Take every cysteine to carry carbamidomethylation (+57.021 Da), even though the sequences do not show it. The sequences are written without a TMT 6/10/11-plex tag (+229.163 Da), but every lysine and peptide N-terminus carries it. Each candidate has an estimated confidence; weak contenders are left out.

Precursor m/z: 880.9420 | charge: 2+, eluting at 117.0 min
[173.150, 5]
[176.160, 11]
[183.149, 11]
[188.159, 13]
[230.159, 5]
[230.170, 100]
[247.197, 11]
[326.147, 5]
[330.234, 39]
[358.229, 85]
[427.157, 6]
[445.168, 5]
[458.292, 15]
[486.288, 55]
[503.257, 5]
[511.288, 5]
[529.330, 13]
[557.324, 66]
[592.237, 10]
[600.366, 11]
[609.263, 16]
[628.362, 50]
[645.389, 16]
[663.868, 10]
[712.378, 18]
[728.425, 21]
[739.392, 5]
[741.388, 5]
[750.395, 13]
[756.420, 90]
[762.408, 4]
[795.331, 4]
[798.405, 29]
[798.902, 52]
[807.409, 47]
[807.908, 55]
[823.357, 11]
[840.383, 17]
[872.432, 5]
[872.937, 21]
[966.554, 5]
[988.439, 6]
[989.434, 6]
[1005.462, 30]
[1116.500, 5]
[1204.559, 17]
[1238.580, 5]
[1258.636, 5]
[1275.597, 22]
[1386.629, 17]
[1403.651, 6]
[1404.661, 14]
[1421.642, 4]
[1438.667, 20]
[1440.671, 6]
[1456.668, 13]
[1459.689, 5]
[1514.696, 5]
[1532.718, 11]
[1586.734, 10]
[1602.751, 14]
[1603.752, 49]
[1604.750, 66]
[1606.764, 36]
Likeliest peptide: QQAAQPLGERDGDF
Posterior probability: 0.99
Other candidates: none close
PTMs: only the fixed ones
Monoisotopic mass: 1759.8692 Da
Mass error: +0.1 ppm
Source protein: Ethanolamine-phosphate cytidylyltransferase (PCYT2, Q99447)
Position in protein: 376-389
Protein's organism: Homo sapiens
Observed mass: 1759.869 Da
Stretches of unproven order: P6-L7, G8-E9, R10-D11, G12-D13
Identified fragments:
609.26	y5
795.33	y7
1005.46	y9
1204.56	y11
1275.60	y12
1403.65	y13
358.23	b1
486.29	b2
557.32	b3
628.36	b4
756.42	b5
966.55	b7
712.38	b11++
798.41	b13++
592.24	y5-NH3
988.44	y9-NH3
1116.50	y10-NH3
1386.63	y13-NH3
739.39	b5-NH3
330.23	a1
458.29	a2
529.33	a3
600.37	a4
728.43	a5
872.43	parent-NH3++
230.17	whole tag
798.90	b13++ M+1
989.43	y9-NH3 M+1

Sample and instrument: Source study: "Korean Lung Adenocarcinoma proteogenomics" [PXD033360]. The sample material stems from Homo sapiens. Recorded for this sample: material: lung tissue; clinical group: never-smoker lung adenocarcinoma without EGFR or ALK alteration; extract: tryptic peptides, high-pH reversed-phase fraction, global proteome; fraction: 10. The enzyme used for digestion was trypsin. Fragmentation was carried out by HCD, with Q Exactive as the instrument.